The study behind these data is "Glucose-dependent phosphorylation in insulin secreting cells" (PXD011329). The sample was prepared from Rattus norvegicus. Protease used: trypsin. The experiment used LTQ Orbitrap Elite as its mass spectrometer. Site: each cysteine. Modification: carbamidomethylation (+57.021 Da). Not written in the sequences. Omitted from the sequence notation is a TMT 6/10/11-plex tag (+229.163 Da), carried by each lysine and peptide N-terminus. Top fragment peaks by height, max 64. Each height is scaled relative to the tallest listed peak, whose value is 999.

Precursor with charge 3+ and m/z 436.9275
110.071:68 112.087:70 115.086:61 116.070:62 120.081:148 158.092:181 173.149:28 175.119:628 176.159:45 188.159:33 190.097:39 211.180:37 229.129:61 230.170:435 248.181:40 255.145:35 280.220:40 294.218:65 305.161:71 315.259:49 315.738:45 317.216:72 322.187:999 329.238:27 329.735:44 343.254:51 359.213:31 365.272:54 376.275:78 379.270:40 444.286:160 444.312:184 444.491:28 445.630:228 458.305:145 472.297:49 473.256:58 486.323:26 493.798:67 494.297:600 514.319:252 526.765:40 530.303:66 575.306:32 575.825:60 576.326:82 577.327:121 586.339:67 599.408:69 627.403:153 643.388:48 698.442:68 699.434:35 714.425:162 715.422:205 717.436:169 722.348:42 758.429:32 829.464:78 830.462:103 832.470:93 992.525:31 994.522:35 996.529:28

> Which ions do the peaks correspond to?
175.119	y1
322.187	y2
722.348	y6
294.218	b1(2+)
329.735	b2(2+)
379.270	b3(2+)
494.297	b5(2+)
158.092	y1-17
305.161	y2-17
112.087	immonium R-17
120.081	immonium F
230.170	whole tag

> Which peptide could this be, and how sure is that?
#1 KAVDDFR [high, 95%]

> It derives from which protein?
V-type proton ATPase subunit C 1 (Atp6v1c1, Q5FVI6), residues 232 to 238 (other genes whose proteins hold it: 1).

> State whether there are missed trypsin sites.
The missed-cleavage count is 1, with no cut after K1.

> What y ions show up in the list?
y1, y2 and y6.

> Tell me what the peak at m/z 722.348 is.
The annotation at m/z 722.348 is y6, which stands for the last 6 residues (AVDDFR), charge 1+.